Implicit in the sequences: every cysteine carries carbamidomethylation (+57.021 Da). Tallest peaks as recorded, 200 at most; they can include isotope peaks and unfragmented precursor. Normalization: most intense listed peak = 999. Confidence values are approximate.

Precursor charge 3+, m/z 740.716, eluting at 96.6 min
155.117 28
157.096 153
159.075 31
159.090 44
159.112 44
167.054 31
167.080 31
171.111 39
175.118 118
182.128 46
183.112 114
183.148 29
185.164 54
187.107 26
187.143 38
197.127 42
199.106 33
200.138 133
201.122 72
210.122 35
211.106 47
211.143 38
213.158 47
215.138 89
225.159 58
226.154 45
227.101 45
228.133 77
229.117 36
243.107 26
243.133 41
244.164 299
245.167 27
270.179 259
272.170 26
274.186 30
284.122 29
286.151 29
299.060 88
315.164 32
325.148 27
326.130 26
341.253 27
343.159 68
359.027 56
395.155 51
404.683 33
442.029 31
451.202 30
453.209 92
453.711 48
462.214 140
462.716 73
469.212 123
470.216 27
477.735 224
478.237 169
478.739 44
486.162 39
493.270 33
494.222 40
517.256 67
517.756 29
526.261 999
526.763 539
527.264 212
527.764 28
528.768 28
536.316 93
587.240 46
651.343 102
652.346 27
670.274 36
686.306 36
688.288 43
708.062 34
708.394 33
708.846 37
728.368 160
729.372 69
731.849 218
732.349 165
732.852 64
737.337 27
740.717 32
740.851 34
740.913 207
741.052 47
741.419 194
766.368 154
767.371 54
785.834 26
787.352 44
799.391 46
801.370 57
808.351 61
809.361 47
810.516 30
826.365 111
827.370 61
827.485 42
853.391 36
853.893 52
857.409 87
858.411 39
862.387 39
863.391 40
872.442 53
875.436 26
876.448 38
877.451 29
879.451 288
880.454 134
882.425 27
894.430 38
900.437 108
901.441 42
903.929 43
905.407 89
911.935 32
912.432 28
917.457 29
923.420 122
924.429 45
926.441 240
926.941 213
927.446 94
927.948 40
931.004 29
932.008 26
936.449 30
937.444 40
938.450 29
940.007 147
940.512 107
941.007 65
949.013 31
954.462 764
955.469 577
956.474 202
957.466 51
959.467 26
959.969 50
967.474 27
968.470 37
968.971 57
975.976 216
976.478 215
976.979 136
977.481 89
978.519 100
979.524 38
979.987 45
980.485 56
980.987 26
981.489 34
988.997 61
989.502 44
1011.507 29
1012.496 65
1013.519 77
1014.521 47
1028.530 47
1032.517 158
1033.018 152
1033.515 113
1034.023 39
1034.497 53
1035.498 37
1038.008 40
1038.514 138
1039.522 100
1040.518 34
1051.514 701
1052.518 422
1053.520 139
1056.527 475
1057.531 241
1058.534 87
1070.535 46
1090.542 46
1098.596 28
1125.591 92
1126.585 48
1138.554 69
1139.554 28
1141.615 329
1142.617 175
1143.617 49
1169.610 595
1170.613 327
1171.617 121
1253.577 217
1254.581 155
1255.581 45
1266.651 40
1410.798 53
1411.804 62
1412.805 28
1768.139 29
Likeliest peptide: GVLVGEREDTLPPEYRFDK
Match confidence: 0.99
Formula: C99H154N26O32 | Calculated mass: 2219.1222 Da | Explained intensity: 57% | Bond coverage: 9 of 18 | Source protein: Calpastatin (cast, A0A671UB59) | Residues: 766-784 | Taxon: Sparus aurata | Neutral mass: 2219.126 Da | Order taken from the database: G1-V2, G5-T10, Y15-F17, D18-K19
Fragment ions: y5 (728.368); y6 (857.409); y7 (954.462); y7²⁺ (477.735); y8 (1051.514); y8²⁺ (526.261); y15²⁺ (926.441); y16²⁺ (975.976); y17²⁺ (1032.517); b2 (157.096); b3 (270.179); b10 (1056.527); b11 (1169.610); b12 (1266.651); b17²⁺ (979.987); y7-H2O (936.449); y7-NH3 (937.444); y8-NH3 (1034.497); y8-H2O²⁺ (517.256); b10-H2O (1038.514); a10 (1028.530); a11 (1141.615); int. LP-CO (183.148); int. VL-CO (185.164); int. TL-CO (187.143); int. TL-H2O (197.127); int. PE-CO (199.106); int. LP (211.143); int. VL (213.158); int. TL (215.138); int. PE (227.101); int. ER (286.151); y7²⁺+i (478.237); y7²⁺+2i (478.739); y8-H2O²⁺+i (517.756); y8²⁺+i (526.763); y8²⁺+2i (527.264); y8²⁺+3i (527.764); y5+i (729.372); y6+i (858.411); y15²⁺+i (926.941); y15²⁺+2i (927.446); y15²⁺+3i (927.948); y7-NH3+i (938.450); y7+i (955.469); y7+2i (956.474); y16²⁺+i (976.478); y16²⁺+2i (976.979); y16²⁺+3i (977.481); b17²⁺+i (980.485); b17²⁺+2i (980.987); b17²⁺+3i (981.489); y17²⁺+i (1033.018); y17²⁺+2i (1033.515); y17²⁺+3i (1034.023); y8-NH3+i (1035.498); b10-H2O+i (1039.522); b10-H2O+2i (1040.518); y8+i (1052.518); y8+2i (1053.520); b10+i (1057.531); b10+2i (1058.534); a11+i (1142.617); a11+2i (1143.617); b11+i (1170.613); b11+2i (1171.617)

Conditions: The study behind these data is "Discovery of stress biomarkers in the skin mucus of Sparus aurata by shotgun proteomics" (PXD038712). Species sampled: Sparus aurata. Proteins were proteolysed with trypsin. Data acquired on Q Exactive.